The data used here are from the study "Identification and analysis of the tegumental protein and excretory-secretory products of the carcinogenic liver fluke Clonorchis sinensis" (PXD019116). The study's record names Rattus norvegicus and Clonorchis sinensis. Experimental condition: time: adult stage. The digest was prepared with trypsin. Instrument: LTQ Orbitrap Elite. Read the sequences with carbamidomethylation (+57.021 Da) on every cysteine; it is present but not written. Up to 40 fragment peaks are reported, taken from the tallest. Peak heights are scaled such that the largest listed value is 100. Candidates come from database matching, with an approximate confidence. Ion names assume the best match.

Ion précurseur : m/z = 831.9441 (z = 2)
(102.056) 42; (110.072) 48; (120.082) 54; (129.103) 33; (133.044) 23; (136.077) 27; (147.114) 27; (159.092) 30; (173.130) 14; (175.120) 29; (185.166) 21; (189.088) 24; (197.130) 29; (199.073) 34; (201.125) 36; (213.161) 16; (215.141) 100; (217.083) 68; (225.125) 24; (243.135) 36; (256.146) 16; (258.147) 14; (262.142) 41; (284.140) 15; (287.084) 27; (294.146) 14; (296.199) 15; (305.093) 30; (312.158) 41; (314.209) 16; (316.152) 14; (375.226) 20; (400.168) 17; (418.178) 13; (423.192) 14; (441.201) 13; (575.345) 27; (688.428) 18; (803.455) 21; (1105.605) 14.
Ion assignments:
y1 +K	147.114
y2 +D	262.142
y3 +L	375.226
y5 +SL	575.345
y6 +L	688.428
y10	1105.605
b2 +EL	243.135
y1-18	129.103
b2-18	225.125
b3-18	312.158
b4-18	441.201
a1	102.056
a2	215.141
int. GSI	258.147
int. CGS-18	287.084
int. SIL-18	296.199
int. CGS	305.093
int. SIL	314.209
int. SEV	316.152
int. CGSI	418.178
immonium C(cam)	133.044
Peptide call: ELSEVCGSILSLLDK
Probability: 99%
Elemental formula: C71H123N17O26S
Mass error: +11.5 ppm
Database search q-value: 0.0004
Observed mass: 1661.874 Da